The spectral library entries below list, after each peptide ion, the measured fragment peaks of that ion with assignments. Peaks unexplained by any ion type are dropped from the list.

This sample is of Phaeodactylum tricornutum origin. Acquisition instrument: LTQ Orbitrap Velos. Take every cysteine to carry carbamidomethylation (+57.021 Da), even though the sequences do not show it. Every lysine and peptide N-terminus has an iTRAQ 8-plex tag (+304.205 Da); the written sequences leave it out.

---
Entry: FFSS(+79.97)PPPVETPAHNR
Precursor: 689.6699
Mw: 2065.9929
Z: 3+
msms:
  175.120: 572  # y1
  297.659: 2679  # y5++
  348.182: 673  # y6++
  423.224: 691  # internal PPVE
  426.221: 567  # y3
  452.276: 1829  # b1
  510.765: 1227  # y9++
  559.290: 7417  # y10++
  594.310: 7421  # y5
  599.347: 2058  # b2
  607.817: 5657  # y11++
  657.010: 912  # precursor-H3PO4+++
  686.384: 571  # b3
  695.359: 3184  # y6
  755.400: 8324  # b4-H3PO4
  824.402: 5370  # y7
  852.448: 1389  # b5-H3PO4
  923.469: 2750  # y8
  1020.522: 10000  # y9
  1117.574: 4567  # y10
Confidence: high

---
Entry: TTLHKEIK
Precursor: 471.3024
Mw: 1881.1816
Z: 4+
msms:
  110.071: 10000  # imm H
  305.215: 1781  # whole tag
  379.228: 2654  # b4++
  397.254: 2656  # b5+++
  406.256: 657  # b1
  421.605: 2831  # y5+++
  440.268: 6384  # b6+++
  451.316: 5598  # y1
  466.800: 592  # precursor-H2O++++
  467.048: 628  # precursor-NH3++++
  477.963: 1180  # b7+++
  489.294: 1178  # b2-H2O
  507.305: 3089  # b2
  563.374: 5497  # y4++
  564.401: 2182  # y2
  592.395: 1242  # a3
  595.371: 1191  # b5++
  602.380: 1716  # b3-H2O
  620.390: 6543  # b3
  631.904: 2551  # y5++
  675.431: 1010  # y3-H2O
  693.443: 3211  # y3
Confidence: high

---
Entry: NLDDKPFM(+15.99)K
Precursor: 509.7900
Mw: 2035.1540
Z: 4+
msms:
  217.134: 1647  # internal PF-CO
  229.118: 306  # internal LD
  245.129: 819  # internal PF
  373.213: 512  # y3++
  389.741: 933  # y4-CH4SO++
  392.164: 435  # internal PFM(+15.99)
  419.252: 2445  # b1
  421.740: 5498  # y4++
  451.315: 2639  # y1
  532.337: 629  # b2
  534.352: 1274  # y2-CH4SO
  548.334: 374  # internal DK
  588.842: 580  # b5-H2O++
  589.336: 427  # b5-NH3++
  597.848: 10000  # b5++
  647.364: 576  # b3
  663.360: 515  # internal DDK
  681.423: 896  # y3-CH4SO
  719.908: 368  # b7++
  720.410: 374  # b7++ isotope
  745.421: 1339  # y3
  762.392: 2130  # b4
  778.474: 825  # y4-CH4SO
  842.473: 1278  # y4
Confidence: high

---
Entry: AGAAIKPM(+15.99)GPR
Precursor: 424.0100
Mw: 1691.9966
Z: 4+
msms:
  200.103: 378  # internal GAA
  255.146: 1506  # y2-NH3
  287.145: 5962  # y5++
  305.215: 1484  # whole tag
  329.193: 1082  # y3
  335.865: 410  # y6+++
  376.248: 1204  # b1
  412.230: 746  # y4-CH4SO
  433.268: 2844  # b2
  471.294: 2200  # y6-CH4SO++
  476.229: 905  # y4
  476.310: 759  # a3
  503.293: 4014  # y6++
  504.306: 4829  # b3
  509.283: 7344  # y5-CH4SO
  527.836: 855  # y7-CH4SO++
  547.346: 576  # a4
  559.835: 1787  # y7++
  560.866: 3167  # b6++
  563.355: 979  # y8-CH4SO++
  573.281: 9233  # y5
  575.342: 10000  # b4
  595.354: 1469  # y8++
  617.427: 428  # internal AIK
  627.385: 607  # y10-CH4SO++
  659.384: 857  # y10++
  688.426: 745  # b5
Confidence: fairly high

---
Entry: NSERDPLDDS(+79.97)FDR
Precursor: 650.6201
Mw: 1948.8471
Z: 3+
msms:
  112.087: 412  # imm R-NH3
  158.092: 319  # y1-NH3
  175.118: 2829  # y1
  273.119: 202  # y2-NH3
  290.146: 216  # y2
  396.216: 555  # b4++
  419.250: 440  # b1
  437.213: 488  # y3
  445.213: 265  # b5-NH3++
  453.728: 3737  # b5++
  506.234: 789  # y4-H3PO4
  558.798: 438  # b7++
  609.275: 349  # y10-H3PO4++
  616.310: 2129  # b8++
  617.960: 10000  # precursor-H3PO4+++
  621.260: 1610  # y5-H3PO4
  635.327: 291  # b3
  644.616: 277  # precursor-H2O+++
  673.825: 904  # b9++
  708.335: 459  # b10-H3PO4++
  717.319: 277  # y12-H3PO4++
  736.287: 859  # y6-H3PO4
  839.381: 1129  # b12-H3PO4++
  889.425: 457  # b5-NH3
  906.448: 208  # b5
  946.424: 2097  # y8-H3PO4
Confidence: high